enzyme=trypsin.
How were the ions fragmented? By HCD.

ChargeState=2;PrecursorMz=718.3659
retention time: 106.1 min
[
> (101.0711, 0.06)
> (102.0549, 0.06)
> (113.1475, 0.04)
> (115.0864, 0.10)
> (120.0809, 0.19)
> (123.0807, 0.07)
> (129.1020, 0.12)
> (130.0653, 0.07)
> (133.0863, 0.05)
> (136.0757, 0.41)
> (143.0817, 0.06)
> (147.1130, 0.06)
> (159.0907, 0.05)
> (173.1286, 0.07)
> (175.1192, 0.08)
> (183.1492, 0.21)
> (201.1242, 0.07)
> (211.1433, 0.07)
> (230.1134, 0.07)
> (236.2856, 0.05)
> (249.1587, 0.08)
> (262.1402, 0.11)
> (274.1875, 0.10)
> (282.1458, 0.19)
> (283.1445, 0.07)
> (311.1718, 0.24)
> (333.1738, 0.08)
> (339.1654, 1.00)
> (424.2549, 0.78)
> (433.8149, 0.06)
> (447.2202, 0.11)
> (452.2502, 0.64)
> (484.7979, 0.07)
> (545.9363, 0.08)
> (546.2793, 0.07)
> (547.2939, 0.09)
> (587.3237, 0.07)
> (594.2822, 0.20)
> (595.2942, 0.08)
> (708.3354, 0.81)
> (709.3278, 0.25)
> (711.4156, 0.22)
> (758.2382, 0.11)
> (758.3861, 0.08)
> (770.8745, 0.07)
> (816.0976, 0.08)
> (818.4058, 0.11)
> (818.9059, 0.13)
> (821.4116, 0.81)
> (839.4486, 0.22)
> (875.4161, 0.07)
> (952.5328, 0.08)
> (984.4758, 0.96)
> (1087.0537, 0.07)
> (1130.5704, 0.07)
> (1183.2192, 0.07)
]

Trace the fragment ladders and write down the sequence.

For precursor m/z 718.3659 and charge 2+: neutral mass 1434.717 Da.

y series, C-terminal residue first, counted from water plus a proton (19.018):
y1 147.1130: +128.0952 = K
y2 262.1402: +115.0272 = D
y3 333.1738: +71.0336 = A
y4 447.2202: +114.0464 = N
y5 594.2822: +147.0620 = F
y6 708.3354: +114.0532 = N
y7 821.4116: +113.0762 = L/I
y8 984.4758: +163.0642 = Y
From the last y ion to the whole peptide (MH+): 451.25 = a gap, not read here

Stepping through the b ions from the N-terminus, beginning from a proton (1.007):
b? 282.1458: +281.1385 = a gap, not read here
b? 339.1654: +57.0196 = G
b? 452.2502: +113.0848 = L/I

Putting the steps together: (281.1385 Da)GLYLNFNADK. This is not a full sequence. L stands for leucine or isoleucine, which have the same mass.

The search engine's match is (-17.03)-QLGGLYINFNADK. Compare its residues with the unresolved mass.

281.1385 = (-17.03)-QLG (calculated 281.138)
Its calculated mass is 1434.714 Da, and the precursor gives 1434.717.

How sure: 0.99
Fragment matches: 147.11 (y1); 262.14 (y2); 333.17 (y3); 447.22 (y4); 594.28 (y5); 708.34 (y6); 821.41 (y7); 984.48 (y8); 282.15 (b3); 339.17 (b4); 452.25 (b5); 129.10 (y1-H2O); 311.17 (a4); 424.25 (a5); 101.07 (Imm-Q); 120.08 (Imm-F); 136.08 (Imm-Y)